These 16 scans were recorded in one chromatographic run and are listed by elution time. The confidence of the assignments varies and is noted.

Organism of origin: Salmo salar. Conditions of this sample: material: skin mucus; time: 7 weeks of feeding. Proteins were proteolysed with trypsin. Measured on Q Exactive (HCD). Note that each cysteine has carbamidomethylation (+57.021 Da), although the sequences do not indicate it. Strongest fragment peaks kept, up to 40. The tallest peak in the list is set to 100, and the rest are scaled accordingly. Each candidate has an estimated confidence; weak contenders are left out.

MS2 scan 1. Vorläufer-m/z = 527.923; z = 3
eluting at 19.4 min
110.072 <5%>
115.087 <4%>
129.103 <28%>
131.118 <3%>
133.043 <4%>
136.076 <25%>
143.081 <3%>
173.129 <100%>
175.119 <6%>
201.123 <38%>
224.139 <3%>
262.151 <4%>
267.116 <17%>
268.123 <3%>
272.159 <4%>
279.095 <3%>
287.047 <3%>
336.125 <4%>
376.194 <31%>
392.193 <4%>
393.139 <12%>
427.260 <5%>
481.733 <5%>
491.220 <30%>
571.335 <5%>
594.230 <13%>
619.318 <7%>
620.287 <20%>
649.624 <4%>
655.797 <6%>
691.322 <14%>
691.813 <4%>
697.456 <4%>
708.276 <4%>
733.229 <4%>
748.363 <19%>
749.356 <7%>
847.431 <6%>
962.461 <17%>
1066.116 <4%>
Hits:
* SLAAGGYDVEKN[Deamidated]NSR (high, 95%)
Modifications: deamidation on N12; Calculated mass: 1580.7431 Da
Assignments: internal AA-CO = 115.087, Imm-Y = 136.076, internal AA = 143.081, a2 = 173.129, y1 = 175.119, b2 = 201.123, y2 = 262.151, b3 = 272.159, internal YD = 279.095, y3 = 376.194, internal GGYD = 393.139, y8++ = 481.733, y4 = 491.220, y5 = 619.318, y11++ = 620.287, y12++ = 655.797, y13++ = 691.322, y6 = 748.363, y7 = 847.431, y8 = 962.461

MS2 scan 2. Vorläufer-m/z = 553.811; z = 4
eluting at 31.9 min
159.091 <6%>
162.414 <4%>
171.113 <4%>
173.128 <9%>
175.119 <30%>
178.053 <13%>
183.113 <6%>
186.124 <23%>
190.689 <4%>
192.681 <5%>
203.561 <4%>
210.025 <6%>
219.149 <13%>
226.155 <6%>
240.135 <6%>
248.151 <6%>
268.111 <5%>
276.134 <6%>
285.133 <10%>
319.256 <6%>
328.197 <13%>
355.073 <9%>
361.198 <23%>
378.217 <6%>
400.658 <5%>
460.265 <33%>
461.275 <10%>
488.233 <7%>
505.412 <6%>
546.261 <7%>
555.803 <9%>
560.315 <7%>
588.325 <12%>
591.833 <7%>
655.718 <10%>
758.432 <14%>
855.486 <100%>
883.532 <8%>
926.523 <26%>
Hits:
* VFHKEFQIAGKAPGLQVWR picked at isotope +1 (high, 90%)
Modifications: none; Calculated mass: 2210.2113 Da; Taxon: Salmo salar
Assignments: Imm-W = 159.091, internal GL = 171.113, y1 = 175.119, internal GK = 186.124, a2 = 219.149, internal FQ = 276.134, internal FH = 285.133, internal AGKA = 328.197, y2 = 361.198, y3 = 460.265, y4 = 588.325, y11++ = 591.833, y6 = 758.432, y7 = 855.486, y8 = 926.523

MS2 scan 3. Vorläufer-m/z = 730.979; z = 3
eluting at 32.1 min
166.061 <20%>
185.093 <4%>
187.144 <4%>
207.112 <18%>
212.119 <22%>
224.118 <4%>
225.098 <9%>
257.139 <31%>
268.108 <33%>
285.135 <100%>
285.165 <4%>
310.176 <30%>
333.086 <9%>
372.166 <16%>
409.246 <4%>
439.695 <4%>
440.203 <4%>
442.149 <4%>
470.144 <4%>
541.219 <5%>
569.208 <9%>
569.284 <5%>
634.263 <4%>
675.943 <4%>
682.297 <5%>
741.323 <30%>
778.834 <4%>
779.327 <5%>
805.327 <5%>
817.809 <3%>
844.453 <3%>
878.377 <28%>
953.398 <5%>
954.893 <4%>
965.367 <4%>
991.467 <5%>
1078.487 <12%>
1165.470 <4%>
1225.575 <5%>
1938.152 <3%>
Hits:
* FHSFDGNCFSLHGDCVYK picked at isotope +1 (very high, 99%)
Modifications: only the fixed ones; Calculated mass: 2188.9095 Da
Assignments: internal HS = 225.098, a2 = 257.139, b2 = 285.135, y2 = 310.176, internal GDC = 333.086, b3 = 372.166, y3 = 409.246, y7++ = 439.695, internal HGDC = 470.144, b5 = 634.263, y6 = 741.323, y13++ = 778.834, b7 = 805.327, y7 = 878.377, y16++ = 953.398, y8 = 991.467, y10 = 1225.575

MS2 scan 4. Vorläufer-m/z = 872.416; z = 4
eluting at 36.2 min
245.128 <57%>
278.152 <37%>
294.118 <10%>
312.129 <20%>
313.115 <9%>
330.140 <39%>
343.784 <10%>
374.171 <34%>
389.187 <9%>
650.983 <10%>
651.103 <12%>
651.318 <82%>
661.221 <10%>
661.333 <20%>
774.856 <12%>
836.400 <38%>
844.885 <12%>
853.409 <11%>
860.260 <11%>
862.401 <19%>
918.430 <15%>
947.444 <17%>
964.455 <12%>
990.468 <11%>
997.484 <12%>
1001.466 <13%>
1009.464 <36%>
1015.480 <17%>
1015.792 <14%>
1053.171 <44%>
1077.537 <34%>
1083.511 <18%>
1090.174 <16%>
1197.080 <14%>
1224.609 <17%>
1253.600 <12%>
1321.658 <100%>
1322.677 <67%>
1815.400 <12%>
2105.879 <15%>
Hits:
* NSQIGNTWGKEEREHNHFPFIQGQPFEMK picked at isotope +1 (high, 90%)
Modifications: none; Calculated mass: 3484.6371 Da; Taxon: Salmo salar
Assignments: internal FP = 245.128, y2 = 278.152, b3-H2O = 312.129, b3-NH3 = 313.115, b3 = 330.140, internal PFE = 374.171, y3-H2O = 389.187, y5 = 651.318, y11++ = 661.333, y7 = 836.400, y8 = 964.455, b17++ = 1009.464, y9 = 1077.537, y10 = 1224.609, y11 = 1321.658

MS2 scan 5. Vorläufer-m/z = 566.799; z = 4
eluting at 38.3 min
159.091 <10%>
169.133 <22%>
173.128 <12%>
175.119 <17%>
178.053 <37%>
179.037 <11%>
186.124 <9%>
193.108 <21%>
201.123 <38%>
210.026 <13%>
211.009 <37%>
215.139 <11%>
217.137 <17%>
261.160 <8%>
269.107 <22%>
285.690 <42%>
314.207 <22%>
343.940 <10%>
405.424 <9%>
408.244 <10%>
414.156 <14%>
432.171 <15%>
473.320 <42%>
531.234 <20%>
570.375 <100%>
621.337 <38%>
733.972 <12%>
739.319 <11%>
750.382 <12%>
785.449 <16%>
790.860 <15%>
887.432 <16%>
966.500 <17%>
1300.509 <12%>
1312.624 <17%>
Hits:
* HMYVYPEFRDIEIPGKLR picked at isotope +1 (high, 90%)
Modifications: none; Calculated mass: 2262.1619 Da
Assignments: y1 = 175.119, internal GK = 186.124, b2 = 269.107, y5++ = 285.690, b3-H2O = 414.156, b3 = 432.171, y4 = 473.320, b4 = 531.234, y5 = 570.375, y13++ = 785.449, b12++ = 790.860, b14-NH3++ = 887.432

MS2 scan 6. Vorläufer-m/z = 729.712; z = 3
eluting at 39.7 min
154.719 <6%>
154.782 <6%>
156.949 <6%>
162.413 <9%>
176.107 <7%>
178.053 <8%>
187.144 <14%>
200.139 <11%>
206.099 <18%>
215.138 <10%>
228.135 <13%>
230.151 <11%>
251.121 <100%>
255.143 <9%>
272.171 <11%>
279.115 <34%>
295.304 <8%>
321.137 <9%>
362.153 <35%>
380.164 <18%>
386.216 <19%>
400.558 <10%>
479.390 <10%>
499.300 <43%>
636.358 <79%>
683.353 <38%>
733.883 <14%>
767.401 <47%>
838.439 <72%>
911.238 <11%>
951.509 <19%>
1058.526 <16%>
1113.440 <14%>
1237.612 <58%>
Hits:
* MFTLNLTKGNDIAMHINPR picked at isotope +1 (very high, 99%)
Modifications: none; Calculated mass: 2185.1136 Da; Taxon: Salmo salar
Assignments: internal TL-CO = 187.144, internal LN-CO = 200.139, internal TL = 215.138, internal LN = 228.135, internal TK = 230.151, a2 = 251.121, y2-NH3 = 255.143, y2 = 272.171, b2 = 279.115, b3-H2O = 362.153, b3 = 380.164, y3 = 386.216, y4 = 499.300, y5 = 636.358, y12++ = 683.353, y13++ = 733.883, y6 = 767.401, y7 = 838.439, y8 = 951.509, y11 = 1237.612

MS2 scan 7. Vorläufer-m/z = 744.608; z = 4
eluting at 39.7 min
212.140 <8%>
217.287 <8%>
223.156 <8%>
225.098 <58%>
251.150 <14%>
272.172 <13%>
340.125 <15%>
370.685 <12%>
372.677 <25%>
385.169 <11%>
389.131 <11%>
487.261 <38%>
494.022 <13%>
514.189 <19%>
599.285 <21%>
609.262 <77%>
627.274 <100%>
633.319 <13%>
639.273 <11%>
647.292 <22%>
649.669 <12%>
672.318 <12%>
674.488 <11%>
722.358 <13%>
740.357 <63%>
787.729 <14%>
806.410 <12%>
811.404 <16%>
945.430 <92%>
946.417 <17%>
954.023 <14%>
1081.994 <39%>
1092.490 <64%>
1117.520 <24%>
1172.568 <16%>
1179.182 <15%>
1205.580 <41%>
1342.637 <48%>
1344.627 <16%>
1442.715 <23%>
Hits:
* SHDSSLLASADDFGKVHLFSNPCSQPR picked at isotope +3 (very high, 99%)
Modifications: only the fixed ones; Calculated mass: 2971.3883 Da
Assignments: internal HL-CO = 223.156, b2 = 225.098, internal HL = 251.150, y2 = 272.172, b3 = 340.125, b7++ = 370.685, y6++ = 372.677, internal SADD = 389.131, y4 = 487.261, b5 = 514.189, b6-H2O = 609.262, b6 = 627.274, y5 = 647.292, b7-H2O = 722.358, b7 = 740.357, b8 = 811.404, y8 = 945.430, y9 = 1092.490, y10 = 1205.580, y11 = 1342.637

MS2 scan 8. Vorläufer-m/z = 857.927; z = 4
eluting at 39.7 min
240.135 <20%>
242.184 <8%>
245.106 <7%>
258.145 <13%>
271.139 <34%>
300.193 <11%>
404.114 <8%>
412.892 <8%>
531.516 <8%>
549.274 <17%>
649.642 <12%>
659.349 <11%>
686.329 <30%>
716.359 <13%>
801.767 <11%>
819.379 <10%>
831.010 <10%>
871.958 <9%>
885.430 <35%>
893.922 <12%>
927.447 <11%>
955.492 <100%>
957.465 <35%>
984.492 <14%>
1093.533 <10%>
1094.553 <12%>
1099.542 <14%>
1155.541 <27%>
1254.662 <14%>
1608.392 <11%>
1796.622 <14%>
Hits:
* GLSEKPENSNVVFLKVDVDDAADVAQHCEIK picked at isotope +2 (low, 55%)
* none of these (low, 45%)
Assignments: b3-H2O = 240.135, y2-H2O = 242.184, b3 = 258.145, y4 = 549.274, y5 = 686.329, y7 = 885.430, y8 = 984.492, b20++ = 1093.533, b11 = 1155.541

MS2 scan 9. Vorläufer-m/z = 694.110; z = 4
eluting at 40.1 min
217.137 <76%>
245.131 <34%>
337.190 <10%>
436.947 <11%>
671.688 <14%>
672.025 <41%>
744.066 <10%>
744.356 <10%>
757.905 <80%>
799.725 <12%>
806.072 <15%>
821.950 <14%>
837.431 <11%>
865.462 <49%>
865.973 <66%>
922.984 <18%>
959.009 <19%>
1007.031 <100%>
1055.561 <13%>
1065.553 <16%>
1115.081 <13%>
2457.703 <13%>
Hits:
* LMLGETNPADSKPGSIRGDLCITLGR picked at isotope +2 (low, 55%)
* none of these (low, 45%)
Assignments: a2 = 217.137, b2 = 245.131, y19+++ = 671.688, y19+++ M+1 = 672.025, y14++ = 757.905, y15++ = 821.950, y16++ = 865.462, y17++ = 922.984, y19++ = 1007.031

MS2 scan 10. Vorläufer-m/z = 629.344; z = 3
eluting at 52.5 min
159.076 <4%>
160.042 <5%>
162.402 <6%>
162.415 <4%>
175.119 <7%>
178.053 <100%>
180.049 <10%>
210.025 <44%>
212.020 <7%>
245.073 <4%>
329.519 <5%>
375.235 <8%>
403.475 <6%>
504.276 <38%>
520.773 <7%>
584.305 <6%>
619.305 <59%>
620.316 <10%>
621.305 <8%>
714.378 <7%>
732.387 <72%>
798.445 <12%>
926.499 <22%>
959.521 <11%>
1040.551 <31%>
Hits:
* TGQLRELQNIIDEISR picked at isotope +1 (very high, 99%)
Modifications: none; Calculated mass: 1884.0065 Da; Taxon: Salmo salar
Assignments: b2 = 159.076, y1 = 175.119, y3 = 375.235, y4 = 504.276, b9++ = 520.773, y5 = 619.305, y6-H2O = 714.378, y6 = 732.387, b7 = 798.445, b8 = 926.499, y8 = 959.521, b9 = 1040.551

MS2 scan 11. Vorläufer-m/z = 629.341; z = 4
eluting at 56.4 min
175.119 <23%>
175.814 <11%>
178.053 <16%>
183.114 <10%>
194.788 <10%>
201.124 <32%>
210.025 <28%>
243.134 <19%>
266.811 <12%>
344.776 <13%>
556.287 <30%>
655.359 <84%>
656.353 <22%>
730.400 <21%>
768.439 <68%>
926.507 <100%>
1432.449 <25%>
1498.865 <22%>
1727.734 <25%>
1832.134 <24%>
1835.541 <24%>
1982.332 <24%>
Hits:
* SGIEVFWRPLSDKASALVFFSR picked at isotope +2 (low, 60%)
* none of these (low, 40%)
Assignments: y1 = 175.119, internal LS-H2O = 183.114, internal LS = 201.124, internal IE = 243.134, y4 = 556.287, y5 = 655.359, y6 = 768.439, y8 = 926.507

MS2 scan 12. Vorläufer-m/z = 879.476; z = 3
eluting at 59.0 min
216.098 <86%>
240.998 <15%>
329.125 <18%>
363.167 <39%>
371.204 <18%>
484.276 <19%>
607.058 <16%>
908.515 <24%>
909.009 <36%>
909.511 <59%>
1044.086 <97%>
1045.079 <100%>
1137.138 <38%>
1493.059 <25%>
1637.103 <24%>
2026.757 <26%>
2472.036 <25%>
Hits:
* TNFWGTLWVCHALLPLLRPNAR picked at isotope +1 (low, 45%)
* TNFWGTLWVCHALIPLLRPNAR picked at isotope +1 (very low, 10%)
* none of these (low, 45%)
Assignments under the best match: b2 = 216.098, b3 = 363.167, y15++ = 908.515, y15++ M+1 = 909.009, y15++ M+2 = 909.511, y18++ = 1044.086, y19++ = 1137.138

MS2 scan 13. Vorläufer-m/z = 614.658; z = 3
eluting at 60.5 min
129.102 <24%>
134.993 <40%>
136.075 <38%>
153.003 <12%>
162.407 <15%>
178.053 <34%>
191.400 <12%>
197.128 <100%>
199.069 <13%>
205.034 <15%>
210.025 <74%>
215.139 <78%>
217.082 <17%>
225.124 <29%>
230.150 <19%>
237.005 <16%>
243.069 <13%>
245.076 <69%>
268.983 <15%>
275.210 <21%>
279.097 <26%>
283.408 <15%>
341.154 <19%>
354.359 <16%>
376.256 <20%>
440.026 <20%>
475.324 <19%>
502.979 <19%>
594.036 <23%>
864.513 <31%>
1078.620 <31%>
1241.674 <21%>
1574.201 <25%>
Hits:
* ELDELYDVFLEVTKK picked at isotope +1 (high, 90%)
Modifications: none; Calculated mass: 1839.9506 Da
Assignments: y1-H2O = 129.102, Imm-Y = 136.075, a2 = 215.139, b2-H2O = 225.124, y2 = 275.210, y3 = 376.256, y4 = 475.324, y7 = 864.513, y9 = 1078.620, y10 = 1241.674

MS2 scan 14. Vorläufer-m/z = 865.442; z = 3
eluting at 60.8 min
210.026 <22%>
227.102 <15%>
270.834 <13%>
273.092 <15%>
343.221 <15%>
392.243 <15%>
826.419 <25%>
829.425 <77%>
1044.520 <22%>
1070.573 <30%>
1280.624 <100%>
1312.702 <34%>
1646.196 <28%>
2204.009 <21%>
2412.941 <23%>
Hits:
* MDRALLELQLEPEDLFQTFQR picked at isotope +2 (low, 60%)
* none of these (low, 40%)
Assignments: internal EP = 227.102, y6 = 826.419, b7 = 829.425, b9 = 1070.573, y10 = 1280.624, b11 = 1312.702

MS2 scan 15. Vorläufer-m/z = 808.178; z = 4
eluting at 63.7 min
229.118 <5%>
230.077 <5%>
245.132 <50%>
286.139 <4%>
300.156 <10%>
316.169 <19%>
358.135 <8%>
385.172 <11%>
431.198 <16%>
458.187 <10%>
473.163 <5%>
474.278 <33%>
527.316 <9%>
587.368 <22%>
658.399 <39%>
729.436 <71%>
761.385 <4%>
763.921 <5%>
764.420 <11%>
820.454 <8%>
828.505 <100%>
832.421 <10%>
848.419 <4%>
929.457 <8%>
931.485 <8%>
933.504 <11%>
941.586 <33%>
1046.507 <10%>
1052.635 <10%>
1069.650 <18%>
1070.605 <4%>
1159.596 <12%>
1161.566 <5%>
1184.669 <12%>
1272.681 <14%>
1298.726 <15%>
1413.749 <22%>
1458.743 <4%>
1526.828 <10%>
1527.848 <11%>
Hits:
* MLADPTGEFTKAVDLLLDNDQIVAALGNKR picked at isotope +1 (very high, 99%)
Modifications: none; Calculated mass: 3227.6860 Da; Taxon: Salmo salar
Assignments: internal DL = 229.118, internal DN = 230.077, b2 = 245.132, internal AVD = 286.139, internal LAD = 300.156, b3 = 316.169, internal NDQ = 358.135, internal ADPT = 385.172, b4 = 431.198, internal LDND = 458.187, internal DNDQ = 473.163, y4 = 474.278, y5 = 587.368, y6 = 658.399, y7 = 729.436, y14++ = 763.921, y14++ M+1 = 764.420, y15++ = 820.454, y8 = 828.505, y26+++ = 933.504, y9 = 941.586, y10-NH3 = 1052.635, y10 = 1069.650, y11 = 1184.669, y12 = 1298.726, y13 = 1413.749, y14 = 1526.828

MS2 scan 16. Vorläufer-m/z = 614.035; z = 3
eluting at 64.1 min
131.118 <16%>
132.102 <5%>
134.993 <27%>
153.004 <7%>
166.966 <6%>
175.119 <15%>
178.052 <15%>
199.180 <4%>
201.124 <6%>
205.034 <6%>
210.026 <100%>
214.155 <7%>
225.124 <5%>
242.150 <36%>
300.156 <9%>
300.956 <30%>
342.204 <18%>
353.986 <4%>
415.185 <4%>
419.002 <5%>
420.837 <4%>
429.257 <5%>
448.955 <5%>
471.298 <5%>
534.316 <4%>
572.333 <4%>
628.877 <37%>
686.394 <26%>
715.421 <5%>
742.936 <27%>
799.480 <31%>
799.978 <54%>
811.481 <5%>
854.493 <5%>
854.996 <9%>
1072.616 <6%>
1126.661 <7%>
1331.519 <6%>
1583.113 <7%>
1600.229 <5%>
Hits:
* IQIIDIAMILAEAIRR picked at isotope +1 (very high, 99%)
Modifications: none; Calculated mass: 1838.0812 Da; Taxon: Salmo salar
Assignments: y1 = 175.119, a2 = 214.155, b2-NH3 = 225.124, b2 = 242.150, internal DIA = 300.156, internal IID = 342.204, y8++ = 471.298, y10++ = 572.333, y11++ = 628.877, y12++ = 686.394, y6 = 715.421, y13++ = 742.936, y14++ = 799.480, y14++ M+1 = 799.978, y7-NH3 = 811.481, y15-H2O++ = 854.493, y15-NH3++ = 854.996, y9 = 1072.616